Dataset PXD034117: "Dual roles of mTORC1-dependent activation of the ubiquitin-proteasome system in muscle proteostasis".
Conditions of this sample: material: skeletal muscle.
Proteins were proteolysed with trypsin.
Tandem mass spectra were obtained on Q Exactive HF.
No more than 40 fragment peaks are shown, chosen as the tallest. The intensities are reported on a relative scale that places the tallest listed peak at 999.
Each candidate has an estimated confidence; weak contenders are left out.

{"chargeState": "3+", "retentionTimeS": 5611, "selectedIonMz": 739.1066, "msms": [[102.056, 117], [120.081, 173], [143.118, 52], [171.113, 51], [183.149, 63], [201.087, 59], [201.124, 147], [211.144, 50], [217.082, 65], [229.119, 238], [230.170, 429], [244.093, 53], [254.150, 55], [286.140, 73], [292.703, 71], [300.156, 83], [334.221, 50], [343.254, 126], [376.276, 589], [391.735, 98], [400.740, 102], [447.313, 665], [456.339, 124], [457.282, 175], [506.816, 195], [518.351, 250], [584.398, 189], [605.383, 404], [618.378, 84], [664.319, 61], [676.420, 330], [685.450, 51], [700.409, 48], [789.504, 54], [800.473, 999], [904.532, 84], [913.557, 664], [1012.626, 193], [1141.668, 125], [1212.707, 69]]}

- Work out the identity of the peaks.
  immonium E 102.056, internal AV-CO 143.118, internal AV 171.113, internal EA 201.087, internal DI-CO 201.124, internal TD 217.082, internal DI 229.119, cleaved tag 230.170, internal AVD 286.140, internal VEA 300.156, b1 343.254, y1 376.276, y2 447.313, b2 456.339, y3 518.351, b3 584.398, y4 605.383, y5 676.420, b4 685.450, y6 789.504, b5 800.473, y7 904.532, b6 913.557, b7 1012.626, b8 1141.668, b9 1212.707

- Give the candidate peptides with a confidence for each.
  [TMT6plex]-ILQTDIVEAVDIASAAK[TMT6plex]
Confidence: 0.99

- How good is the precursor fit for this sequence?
  The calculated value is m/z 739.1032, and the resulting error is +4.6 ppm.